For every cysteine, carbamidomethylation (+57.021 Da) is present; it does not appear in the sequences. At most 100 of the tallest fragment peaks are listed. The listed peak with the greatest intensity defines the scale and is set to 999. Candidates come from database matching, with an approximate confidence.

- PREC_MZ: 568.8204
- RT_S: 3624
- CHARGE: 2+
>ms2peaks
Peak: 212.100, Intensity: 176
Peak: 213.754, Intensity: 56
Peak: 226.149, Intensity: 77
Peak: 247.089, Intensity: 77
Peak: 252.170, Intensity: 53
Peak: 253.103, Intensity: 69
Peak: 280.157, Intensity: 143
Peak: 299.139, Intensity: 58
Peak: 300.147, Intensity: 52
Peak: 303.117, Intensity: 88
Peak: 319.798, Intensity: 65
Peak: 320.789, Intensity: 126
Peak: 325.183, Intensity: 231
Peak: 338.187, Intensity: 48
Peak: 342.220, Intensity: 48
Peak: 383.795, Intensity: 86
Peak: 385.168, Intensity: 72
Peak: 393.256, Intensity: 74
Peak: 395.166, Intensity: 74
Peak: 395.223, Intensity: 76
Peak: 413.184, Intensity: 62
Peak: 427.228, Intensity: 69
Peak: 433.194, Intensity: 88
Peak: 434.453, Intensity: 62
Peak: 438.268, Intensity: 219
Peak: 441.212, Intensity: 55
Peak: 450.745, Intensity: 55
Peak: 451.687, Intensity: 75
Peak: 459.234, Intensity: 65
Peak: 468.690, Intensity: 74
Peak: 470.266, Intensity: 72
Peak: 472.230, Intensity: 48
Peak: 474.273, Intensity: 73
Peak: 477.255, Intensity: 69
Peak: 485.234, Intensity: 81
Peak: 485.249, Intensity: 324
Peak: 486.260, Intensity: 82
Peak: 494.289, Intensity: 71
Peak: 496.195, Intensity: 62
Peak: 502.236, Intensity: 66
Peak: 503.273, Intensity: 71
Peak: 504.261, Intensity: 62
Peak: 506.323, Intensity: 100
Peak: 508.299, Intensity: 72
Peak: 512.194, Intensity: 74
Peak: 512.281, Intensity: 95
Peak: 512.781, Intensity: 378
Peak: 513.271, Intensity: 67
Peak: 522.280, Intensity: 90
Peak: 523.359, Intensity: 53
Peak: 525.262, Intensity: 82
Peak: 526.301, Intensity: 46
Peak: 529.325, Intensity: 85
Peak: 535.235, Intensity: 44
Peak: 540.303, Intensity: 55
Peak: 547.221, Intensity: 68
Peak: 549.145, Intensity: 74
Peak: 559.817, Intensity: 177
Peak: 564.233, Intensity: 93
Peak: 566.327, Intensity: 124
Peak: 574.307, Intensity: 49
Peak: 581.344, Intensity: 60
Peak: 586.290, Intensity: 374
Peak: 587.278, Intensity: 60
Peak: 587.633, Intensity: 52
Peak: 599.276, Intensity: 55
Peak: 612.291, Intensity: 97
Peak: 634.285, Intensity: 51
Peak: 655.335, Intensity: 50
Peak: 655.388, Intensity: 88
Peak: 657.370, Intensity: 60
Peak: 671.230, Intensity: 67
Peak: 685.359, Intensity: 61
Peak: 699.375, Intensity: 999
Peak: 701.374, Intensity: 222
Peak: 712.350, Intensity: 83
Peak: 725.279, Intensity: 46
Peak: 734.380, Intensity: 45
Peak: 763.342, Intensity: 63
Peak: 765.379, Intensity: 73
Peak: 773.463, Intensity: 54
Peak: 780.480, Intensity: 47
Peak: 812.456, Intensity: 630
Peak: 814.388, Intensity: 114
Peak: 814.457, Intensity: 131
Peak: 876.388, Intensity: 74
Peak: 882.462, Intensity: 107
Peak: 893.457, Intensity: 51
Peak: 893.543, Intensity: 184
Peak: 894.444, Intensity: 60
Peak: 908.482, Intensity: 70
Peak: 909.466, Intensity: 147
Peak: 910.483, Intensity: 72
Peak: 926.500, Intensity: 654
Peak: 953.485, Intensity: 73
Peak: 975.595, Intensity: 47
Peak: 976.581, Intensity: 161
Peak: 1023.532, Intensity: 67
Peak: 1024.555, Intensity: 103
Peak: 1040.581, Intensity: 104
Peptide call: LPNLLTFYR
Certainty: confident, 99%
Mods: none | Molecular formula: C55H85N13O13 | Error: -11.2 ppm | Intensity explained: 37% | Termini: one end was not made by the enzyme | Order taken from the database: F7-R9
Matched peaks: {"699.375": "y5", "926.500": "y7", "812.456": "y6", "586.290": "y4", "485.249": "y3", "325.183": "b3", "438.268": "b4", "559.817": "precursor-H2O²⁺", "909.466": "y7-NH3", "512.281": "y8²⁺", "525.262": "int(LTFY)", "503.273": "y8-H2O²⁺", "908.482": "y7-H2O"}

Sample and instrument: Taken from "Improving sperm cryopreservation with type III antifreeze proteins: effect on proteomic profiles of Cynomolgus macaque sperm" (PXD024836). Recorded for this sample: organism: Macaca fascicularis; material: sperm. The digestion used trypsin. Tandem mass spectra were obtained on timsTOF Pro.